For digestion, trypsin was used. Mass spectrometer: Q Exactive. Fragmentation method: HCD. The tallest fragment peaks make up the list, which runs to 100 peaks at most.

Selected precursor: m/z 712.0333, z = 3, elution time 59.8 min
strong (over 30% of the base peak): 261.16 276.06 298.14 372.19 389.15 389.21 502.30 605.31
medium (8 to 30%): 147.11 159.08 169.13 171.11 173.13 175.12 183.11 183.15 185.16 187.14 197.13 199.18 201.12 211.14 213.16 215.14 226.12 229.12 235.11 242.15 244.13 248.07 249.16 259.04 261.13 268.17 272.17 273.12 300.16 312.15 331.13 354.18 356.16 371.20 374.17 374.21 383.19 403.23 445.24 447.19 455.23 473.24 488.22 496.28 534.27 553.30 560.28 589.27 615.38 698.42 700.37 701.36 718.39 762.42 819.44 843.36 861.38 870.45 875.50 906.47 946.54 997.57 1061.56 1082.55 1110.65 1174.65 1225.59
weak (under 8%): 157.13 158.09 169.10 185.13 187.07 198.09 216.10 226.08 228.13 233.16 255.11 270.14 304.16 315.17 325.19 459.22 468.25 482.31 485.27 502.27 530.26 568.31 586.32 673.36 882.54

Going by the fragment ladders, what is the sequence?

Precursor record: m/z 712.0333 | charge 3+ | neutral mass 2133.078 Da.

For the y series, read from the C-terminus and start from water plus a proton (19.018):
y1 147.11: +128.09 = K
y2 261.16: +114.05 = N
y3 389.21: +128.05 = Q
y4 502.30: +113.09 = L/I
y5 615.38: +113.08 = L/I
y6 762.42: +147.04 = M(+15.99)
y7 875.50: +113.08 = L/I
y8 946.54: +71.04 = A
y9 1061.56: +115.02 = D
y10 1174.65: +113.09 = L/I
From the final y ion to the whole peptide (MH+): 959.44 = an unresolved gap

Starting from a proton (1.007), the b series reads from the N-terminus:
b2 276.06: +275.05 = possibly C(+57.02) + D
b3 389.15: +113.09 = L/I
b4 488.22: +99.07 = V
b5 589.27: +101.05 = T
b ion 861.38: +272.11 = an unresolved gap

Given the precursor mass, the b ion at 861.38 and the y ion at 1174.65 break bonds that are 99.06 apart: V

Partial sequence: {275.05}LVT{272.11}VLDALM[+15.9949]LLQNK. L is written for L/I.

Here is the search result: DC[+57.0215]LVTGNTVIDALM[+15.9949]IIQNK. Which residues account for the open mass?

Gap 275.05 -> DC[+57.0215] (275.058)
Gap 272.11 -> GNT (272.112)
Whole peptide: calculated 2133.081 Da, measured 2133.078.

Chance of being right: 0.99
Annotation: 147.11 = y1 | 244.13 = y2-NH3 | 248.07 = a2 | 255.11 = TGN-H2O internal | 261.16 = y2 | 273.12 = TGN internal | 276.06 = b2 | 300.16 = IDA internal | 315.17 = NTV internal | 371.20 = y3-H2O | 372.19 = y3-NH3 | 374.17 = TGNT internal | 374.21 = LM[+15.9949]I internal | 389.15 = b3 | 389.21 = y3 | 445.24 = ALM[+15.9949]I internal | 447.19 = DALM[+15.9949] internal | 485.27 = y4-NH3 | 488.22 = b4 | 502.27 = M[+15.9949]IIQ internal | 502.30 = y4 | 589.27 = b5 | 615.38 = y5 | 698.42 = y6-CH4SO | 762.42 = y6 | 843.36 = b8-H2O | 861.38 = b8 | 875.50 = y7 | 882.54 = y8-CH4SO | 946.54 = y8 | 997.57 = y9-CH4SO | 1061.56 = y9 | 1110.65 = y10-CH4SO | 1174.65 = y10